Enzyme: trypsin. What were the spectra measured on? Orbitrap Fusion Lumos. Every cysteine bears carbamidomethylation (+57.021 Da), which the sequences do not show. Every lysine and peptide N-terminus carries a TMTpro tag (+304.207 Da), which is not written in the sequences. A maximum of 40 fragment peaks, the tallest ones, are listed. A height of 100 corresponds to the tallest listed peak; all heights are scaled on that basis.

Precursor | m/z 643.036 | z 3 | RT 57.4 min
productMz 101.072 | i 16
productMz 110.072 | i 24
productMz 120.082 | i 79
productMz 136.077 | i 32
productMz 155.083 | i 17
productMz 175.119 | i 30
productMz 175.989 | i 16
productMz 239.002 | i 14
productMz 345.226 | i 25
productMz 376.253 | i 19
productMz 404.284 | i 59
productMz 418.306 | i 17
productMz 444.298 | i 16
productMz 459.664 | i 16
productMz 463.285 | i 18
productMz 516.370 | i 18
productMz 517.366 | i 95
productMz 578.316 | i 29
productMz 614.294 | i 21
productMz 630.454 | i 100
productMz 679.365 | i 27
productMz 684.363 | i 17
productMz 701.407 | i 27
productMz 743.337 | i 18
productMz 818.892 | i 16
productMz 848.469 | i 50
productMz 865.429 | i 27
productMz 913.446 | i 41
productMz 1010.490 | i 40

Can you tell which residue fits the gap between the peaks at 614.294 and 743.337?
Gap of 129.043 observed, consistent with residue mass 129.043 for glutamate (E).

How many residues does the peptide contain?
14 residues long.

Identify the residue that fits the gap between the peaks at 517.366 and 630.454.
Observed difference: 113.088. Matching residue: leucine or isoleucine (L/I). Residue mass: 113.084.

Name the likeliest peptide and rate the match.
VLLLSSPGLEEFYR
Conf.: 0.99

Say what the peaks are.
120.082 (Imm-F); 136.077 (Imm-Y); 155.083 (int(PG)); 175.119 (y1); 404.284 (b1); 517.366 (b2); 614.294 (y4); 630.454 (b3); 743.337 (y5); 913.446 (y7); 1010.490 (y8)

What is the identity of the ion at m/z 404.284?
mz=404.284; ion=b1; description=the first residue (V), charge 1+

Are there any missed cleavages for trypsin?
None.

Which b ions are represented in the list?
b1, b2 and b3.